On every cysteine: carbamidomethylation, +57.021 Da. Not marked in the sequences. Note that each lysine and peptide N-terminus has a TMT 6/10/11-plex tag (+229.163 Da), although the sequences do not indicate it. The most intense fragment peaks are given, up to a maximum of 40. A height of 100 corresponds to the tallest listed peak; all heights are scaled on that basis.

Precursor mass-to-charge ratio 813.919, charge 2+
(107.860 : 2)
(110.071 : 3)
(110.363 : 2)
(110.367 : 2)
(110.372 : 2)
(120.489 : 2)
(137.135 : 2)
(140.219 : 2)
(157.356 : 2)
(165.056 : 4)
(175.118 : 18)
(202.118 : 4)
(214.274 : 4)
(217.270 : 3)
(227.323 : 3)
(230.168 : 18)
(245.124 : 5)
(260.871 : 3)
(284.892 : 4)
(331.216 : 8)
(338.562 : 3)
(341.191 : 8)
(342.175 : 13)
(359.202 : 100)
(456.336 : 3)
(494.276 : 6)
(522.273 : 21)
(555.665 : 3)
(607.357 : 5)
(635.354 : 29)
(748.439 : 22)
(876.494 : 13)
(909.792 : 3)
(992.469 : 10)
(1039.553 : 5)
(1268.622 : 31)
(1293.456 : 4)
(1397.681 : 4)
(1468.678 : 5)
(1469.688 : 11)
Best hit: EYLLQYNDPSR
Estimated confidence: firm, 99%
Modifications: only the fixed ones; Chemical formula: C70[13C]4H112N17[15N]O23; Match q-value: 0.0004; Order not shown by the fragments: E1-Y2, N7-D8, P9-S10
Assignments:
y3: 359.202
b8: 1268.622
b3: 635.354
b4: 748.439
b2: 522.273
y1: 175.118
intact tag: 230.168
b5: 876.494
y3-NH3: 342.175
y8: 992.469
a1: 331.216
y3-H2O: 341.191
a2: 494.276
a3: 607.357
b6: 1039.553
y2-NH3: 245.124

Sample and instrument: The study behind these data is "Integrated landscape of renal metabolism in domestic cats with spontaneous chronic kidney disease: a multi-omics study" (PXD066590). Species sampled: Felis catus. Conditions of this sample: material: kidney cortex. The protein sample was treated with trypsin for digestion. Spectrometer: Orbitrap Fusion Lumos.